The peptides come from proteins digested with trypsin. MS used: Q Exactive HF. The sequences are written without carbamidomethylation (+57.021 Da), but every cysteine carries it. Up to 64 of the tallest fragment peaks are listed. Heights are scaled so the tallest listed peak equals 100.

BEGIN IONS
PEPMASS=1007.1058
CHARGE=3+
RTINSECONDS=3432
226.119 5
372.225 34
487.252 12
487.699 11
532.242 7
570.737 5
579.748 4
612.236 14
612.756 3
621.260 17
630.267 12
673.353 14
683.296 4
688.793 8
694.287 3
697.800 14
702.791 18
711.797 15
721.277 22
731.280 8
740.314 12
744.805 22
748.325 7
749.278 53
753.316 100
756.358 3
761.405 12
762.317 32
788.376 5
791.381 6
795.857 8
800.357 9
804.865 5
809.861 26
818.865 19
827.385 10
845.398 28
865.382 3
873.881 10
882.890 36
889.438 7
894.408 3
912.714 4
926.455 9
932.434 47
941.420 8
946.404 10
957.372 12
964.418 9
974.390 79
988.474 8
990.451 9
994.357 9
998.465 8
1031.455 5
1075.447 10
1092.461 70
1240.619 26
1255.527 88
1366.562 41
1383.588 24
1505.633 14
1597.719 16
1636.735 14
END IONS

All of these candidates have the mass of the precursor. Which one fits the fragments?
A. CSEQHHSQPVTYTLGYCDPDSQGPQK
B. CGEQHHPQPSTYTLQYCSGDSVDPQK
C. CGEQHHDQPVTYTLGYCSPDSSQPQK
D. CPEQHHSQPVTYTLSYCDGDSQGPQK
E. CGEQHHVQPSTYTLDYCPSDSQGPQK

Answer: B

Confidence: 0.99
Peaks accounted for:
* 372.225 = y3
* 487.252 = y4
* 673.353 = y6
* 788.376 = y7
* 845.398 = y8
* 932.434 = y9
* 1092.461 = y10
* 1255.527 = y11
* 1383.588 = y12
* 1597.719 = y14
* 749.278 = b6
* 974.390 = b8
* 487.699 = b8++
* 579.748 = b10++
* 630.267 = b11++
* 711.797 = b12++
* 762.317 = b13++
* 1636.735 = b14
* 818.865 = b14++
* 882.890 = b15++
* 964.418 = b16++
* 827.385 = y8-H2O
* 1075.447 = y10-NH3
* 1366.562 = y12-NH3
* 683.296 = y12-H2O++
* 957.372 = b8-NH3
* 570.737 = b10-H2O++
* 621.260 = b11-H2O++
* 702.791 = b12-H2O++
* 1505.633 = b13-H2O
* 753.316 = b13-H2O++
* 809.861 = b14-H2O++
* 873.881 = b15-H2O++
* 226.119 = internal PQ